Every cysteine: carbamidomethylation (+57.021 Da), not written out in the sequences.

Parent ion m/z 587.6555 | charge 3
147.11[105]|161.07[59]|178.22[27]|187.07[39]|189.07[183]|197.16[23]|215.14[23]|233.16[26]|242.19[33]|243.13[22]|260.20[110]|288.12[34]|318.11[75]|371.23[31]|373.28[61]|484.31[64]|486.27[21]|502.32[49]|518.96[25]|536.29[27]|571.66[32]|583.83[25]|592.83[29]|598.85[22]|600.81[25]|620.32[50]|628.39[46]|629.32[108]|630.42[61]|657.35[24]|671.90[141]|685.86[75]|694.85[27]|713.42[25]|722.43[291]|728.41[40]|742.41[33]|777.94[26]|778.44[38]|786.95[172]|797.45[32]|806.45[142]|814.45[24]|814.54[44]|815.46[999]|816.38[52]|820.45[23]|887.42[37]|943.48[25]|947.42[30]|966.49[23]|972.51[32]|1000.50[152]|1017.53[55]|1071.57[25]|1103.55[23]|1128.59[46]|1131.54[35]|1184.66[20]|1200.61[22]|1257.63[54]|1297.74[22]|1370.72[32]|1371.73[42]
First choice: MGETSGRLDAIKEILK
Estimated confidence: 0.99
Close rivals: none
PTMs: none | Elemental formula: C75H133N21O25S | Calculated mass: 1759.9502 Da | From protein: OmpA/MotB domain protein (Fjoh_2321, A5FHI0) | Location: 631-646 | Observed mass: 1759.945 Da
Fragment annotation: y1 147.11; a2 161.07; internal GE 187.07; b2 189.07; internal EI-CO 215.14; y2-H2O 242.19; internal EI 243.13; y2 260.20; internal GET 288.12; b3 318.11; internal IKE 371.23; y3 373.28; y4-H2O 484.31; y4 502.32; y11 2+ 628.39; y5 630.42; y12 2+ 671.90; b13 2+ 694.85; y13-H2O 2+ 713.42; y13 2+ 722.43; y14-H2O 2+ 777.94; y14-NH3 2+ 778.44; y14 2+ 786.95; y15-H2O 2+ 806.45; y7 814.54; y15 2+ 815.46; b9 947.42; a11 1103.55; b11 1131.54

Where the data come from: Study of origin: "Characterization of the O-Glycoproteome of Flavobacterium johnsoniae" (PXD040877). Sample origin: Flavobacterium johnsoniae UW101. The sample: strain: UW101; extract: SDS-PAGE gel bands, trypsin digest. For digestion, trypsin was used. Mass spectrometer used: Orbitrap Fusion Lumos.